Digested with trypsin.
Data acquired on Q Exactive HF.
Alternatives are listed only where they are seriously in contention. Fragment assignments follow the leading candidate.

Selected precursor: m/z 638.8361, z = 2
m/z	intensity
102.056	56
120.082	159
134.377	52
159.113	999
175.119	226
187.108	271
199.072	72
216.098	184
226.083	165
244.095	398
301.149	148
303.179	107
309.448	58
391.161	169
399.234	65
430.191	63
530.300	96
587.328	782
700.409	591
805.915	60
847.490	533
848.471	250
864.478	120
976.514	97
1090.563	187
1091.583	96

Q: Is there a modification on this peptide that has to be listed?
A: No, nothing to report.

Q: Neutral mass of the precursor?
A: 1275.658 Da, from (m/z − 1.00728) × 2.

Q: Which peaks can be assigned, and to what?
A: imm(E) (102.056); imm(F) (120.082); a2 (159.113); y1 (175.119); b2 (187.108); int(NE-CO) (216.098); int(NE-H2O) (226.083); int(NE) (244.095); b3 (301.149); y2 (303.179); int(NEF) (391.161); y3-NH3 (399.234); b4 (430.191); y4 (530.300); y5 (587.328); y6 (700.409); y7 (847.490); y8 (976.514); y9 (1090.563)

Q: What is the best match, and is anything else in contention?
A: {"SVNEFLGNLQR": "99%"}

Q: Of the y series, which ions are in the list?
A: y1, y2, y4, y5, y6, y7, y8 and y9.